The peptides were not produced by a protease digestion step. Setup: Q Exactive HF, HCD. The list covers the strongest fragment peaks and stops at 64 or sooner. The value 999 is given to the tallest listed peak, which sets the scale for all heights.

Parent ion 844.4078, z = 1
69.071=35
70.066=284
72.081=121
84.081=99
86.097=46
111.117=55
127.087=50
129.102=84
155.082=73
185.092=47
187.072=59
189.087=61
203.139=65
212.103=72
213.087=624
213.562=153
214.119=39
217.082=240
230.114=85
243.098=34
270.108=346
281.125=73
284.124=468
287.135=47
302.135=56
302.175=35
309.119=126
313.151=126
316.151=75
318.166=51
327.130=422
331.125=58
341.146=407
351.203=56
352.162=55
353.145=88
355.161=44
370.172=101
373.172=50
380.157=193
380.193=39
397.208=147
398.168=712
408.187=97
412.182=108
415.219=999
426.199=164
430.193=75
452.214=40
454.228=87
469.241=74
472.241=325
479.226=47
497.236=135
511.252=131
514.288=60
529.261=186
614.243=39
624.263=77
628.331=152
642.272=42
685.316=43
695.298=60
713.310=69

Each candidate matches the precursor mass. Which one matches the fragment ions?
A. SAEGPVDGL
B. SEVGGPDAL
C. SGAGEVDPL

B
The b and y ions that match come to 1 for A, 12 for B and 1 for C.

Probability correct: 0.99
Fragment matches: 70.066 (imm(P)), 72.081 (imm(V)), 86.097 (imm(L/I)), 189.087 (a2), 203.139 (y2), 212.103 (int. GGP), 214.119 (int. VGG), 217.082 (b2), 270.108 (int. GPD), 284.124 (int. PDA), 316.151 (b3), 318.166 (y3), 327.130 (int. GGPD), 341.146 (int. GPDA), 355.161 (b4-H2O), 373.172 (b4), 397.208 (y4-H2O), 412.182 (b5-H2O), 415.219 (y4), 430.193 (b5), 454.228 (y5-H2O), 472.241 (y5), 511.252 (y6-H2O), 529.261 (y6), 624.263 (b7-H2O), 628.331 (y7), 642.272 (b7), 685.316 (a8), 695.298 (b8-H2O), 713.310 (b8)